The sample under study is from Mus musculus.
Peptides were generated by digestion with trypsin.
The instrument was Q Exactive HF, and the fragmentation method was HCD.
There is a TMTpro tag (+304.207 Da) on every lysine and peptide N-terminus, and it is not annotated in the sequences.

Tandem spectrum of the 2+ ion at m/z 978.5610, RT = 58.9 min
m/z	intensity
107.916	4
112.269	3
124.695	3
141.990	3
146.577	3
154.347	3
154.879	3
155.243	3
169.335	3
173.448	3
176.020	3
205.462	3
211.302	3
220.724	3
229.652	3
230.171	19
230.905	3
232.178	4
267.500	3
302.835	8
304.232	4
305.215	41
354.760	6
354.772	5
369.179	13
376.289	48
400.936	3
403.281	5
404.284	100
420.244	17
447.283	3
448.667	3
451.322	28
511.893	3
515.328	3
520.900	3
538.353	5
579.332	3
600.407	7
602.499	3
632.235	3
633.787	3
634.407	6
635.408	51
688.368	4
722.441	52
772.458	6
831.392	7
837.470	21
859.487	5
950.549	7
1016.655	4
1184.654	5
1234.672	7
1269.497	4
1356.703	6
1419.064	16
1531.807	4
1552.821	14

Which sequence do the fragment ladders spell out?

Since the precursor at m/z 978.5610 has charge 2+, its neutral mass is 1955.107 Da.

From the C-terminus, the y series, with water plus one proton (19.018) as its origin:
y1 451.322: +432.304 = K(+304.21)
y2 538.353: +87.031 = S
y3 635.408: +97.055 = P
y4 722.441: +87.033 = S
y5 837.470: +115.029 = D
y6 950.549: +113.079 = L/I
y8 1184.654: +234.105 = maybe A + Y, or F + S, or H + P; order not shown
y10 1356.703: +172.049 = maybe D + G; order not shown
y12 1552.821: +196.118 = maybe P + V; order not shown
From the final y ion to the whole peptide (MH+): 403.29 = V with the terminal +304.21

b series, read from the N-terminus, beginning at a proton (1.007):
b1 404.284: +403.277 = V with the terminal +304.21
b3 600.407: +196.123 = maybe P + V; order not shown
b5 772.458: +172.051 = maybe D + G; order not shown
b6 859.487: +87.029 = S
b? 1234.672: +375.185 = residues left unassigned

Joining the ladders at b 859.487 and y 950.549: 147.09 = F

Sequence with mass gaps: V{196.123}{172.051}SFLDSPSK. Leu and Ile weigh the same, so both are written L.

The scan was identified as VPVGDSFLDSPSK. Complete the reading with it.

196.123 Da is PV, whose residues add up to 196.121.
172.051 Da is GD, whose residues add up to 172.048.
Total: 1955.086 Da calculated, 1955.107 Da from the precursor.

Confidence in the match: 0.99
Interpreted peaks: 305.215 intact tag; 369.179 internal PVGD; 376.289 a(1); 404.284 b(1); 451.322 y(1); 538.353 y(2); 600.407 b(3); 635.408 y(3); 722.441 y(4); 772.458 b(5); 837.470 y(5); 859.487 b(6); 950.549 y(6); 1184.654 y(8); 1234.672 b(9); 1356.703 y(10); 1552.821 y(12)